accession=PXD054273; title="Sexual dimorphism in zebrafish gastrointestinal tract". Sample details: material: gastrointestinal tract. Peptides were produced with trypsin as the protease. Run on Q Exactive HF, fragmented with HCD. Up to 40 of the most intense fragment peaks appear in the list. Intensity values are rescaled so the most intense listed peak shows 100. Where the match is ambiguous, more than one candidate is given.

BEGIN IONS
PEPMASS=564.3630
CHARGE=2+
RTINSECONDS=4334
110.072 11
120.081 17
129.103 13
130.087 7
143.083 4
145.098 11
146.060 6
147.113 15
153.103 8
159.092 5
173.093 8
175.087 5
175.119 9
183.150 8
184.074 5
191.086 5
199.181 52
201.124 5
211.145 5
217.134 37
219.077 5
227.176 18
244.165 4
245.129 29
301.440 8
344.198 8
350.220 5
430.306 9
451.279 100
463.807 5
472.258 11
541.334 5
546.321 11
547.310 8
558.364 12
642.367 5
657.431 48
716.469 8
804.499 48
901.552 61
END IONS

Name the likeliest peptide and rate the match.
LLPFVQLGLK (99%)

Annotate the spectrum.
y1 = 147.113 | y4 = 430.306 | y5 = 558.364 | y6 = 657.431 | y7 = 804.499 | y8 = 901.552 | y8^2+ = 451.279 | b2 = 227.176 | y1-H2O = 129.103 | y1-NH3 = 130.087 | y5-NH3 = 541.334 | a2 = 199.181 | internal LP-CO = 183.150 | internal LP = 211.145 | internal PF-CO = 217.134 | internal PF = 245.129 | internal PFV = 344.198 | internal PFVQ = 472.258 | imm F = 120.081

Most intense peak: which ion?
m/z 451.279 represents y8^2+, namely the last 8 residues (PFVQLGLK), charge 2+.

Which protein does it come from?
HEAT repeat-containing protein 1 (heatr1, Q7SY48), residues 244 to 253.